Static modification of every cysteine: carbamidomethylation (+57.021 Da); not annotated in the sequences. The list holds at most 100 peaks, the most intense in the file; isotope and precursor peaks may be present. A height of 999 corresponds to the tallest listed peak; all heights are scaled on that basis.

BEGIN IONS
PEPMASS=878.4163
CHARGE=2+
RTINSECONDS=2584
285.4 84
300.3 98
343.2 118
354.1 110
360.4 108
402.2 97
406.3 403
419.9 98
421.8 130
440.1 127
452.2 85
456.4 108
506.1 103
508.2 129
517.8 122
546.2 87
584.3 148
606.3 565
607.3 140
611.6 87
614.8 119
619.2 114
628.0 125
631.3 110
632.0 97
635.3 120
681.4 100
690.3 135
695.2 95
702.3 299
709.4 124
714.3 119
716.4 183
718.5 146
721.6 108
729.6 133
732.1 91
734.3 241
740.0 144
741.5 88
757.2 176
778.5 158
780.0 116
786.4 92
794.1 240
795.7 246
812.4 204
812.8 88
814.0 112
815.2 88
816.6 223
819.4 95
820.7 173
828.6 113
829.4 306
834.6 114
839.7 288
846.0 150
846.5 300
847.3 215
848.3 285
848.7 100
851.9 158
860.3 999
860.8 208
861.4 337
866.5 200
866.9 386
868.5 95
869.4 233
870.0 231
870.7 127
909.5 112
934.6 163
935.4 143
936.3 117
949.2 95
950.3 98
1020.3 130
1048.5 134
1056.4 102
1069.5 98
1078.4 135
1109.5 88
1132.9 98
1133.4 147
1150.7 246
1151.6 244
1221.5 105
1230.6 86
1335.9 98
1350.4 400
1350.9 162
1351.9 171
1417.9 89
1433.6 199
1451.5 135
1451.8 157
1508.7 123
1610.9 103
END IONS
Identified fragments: 406.3 is y4 | 606.3 is y6 | 909.5 is y9 | 506.1 is b4 | 619.2 is b5 | 718.5 is b6 | 934.6 is b8 | 1150.7 is b10 | 1221.5 is b11 | 1350.4 is b12 | 1451.8 is b13 | 1508.7 is b14 | 829.4 is b7-H2O | 1133.4 is b10-NH3 | 1433.6 is b13-H2O | 819.4 is a7 | 690.3 is a6 or y13 2+ | 869.4 is precursor-H2O 2+ | 607.3 is y6 M+1
Putative peptide: RYGEIVESTDAETGTK
Confidence: secure, 99%
Also possible: -
Mods: none
Molecular formula: C73H118N20O30
Error: -8.1 ppm
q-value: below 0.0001
Neutral mass: 1754.818 Da

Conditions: Source species: Prymnesium parvum. The sample: strain: 12B1; material: lyophilized cell pellet; extract: tryptic peptides (urea/SDS lysate). Protease used: trypsin. Acquisition details: instrument Orbitrap Fusion, fragmentation CID. Fragment m/z values are accurate only to about 0.5.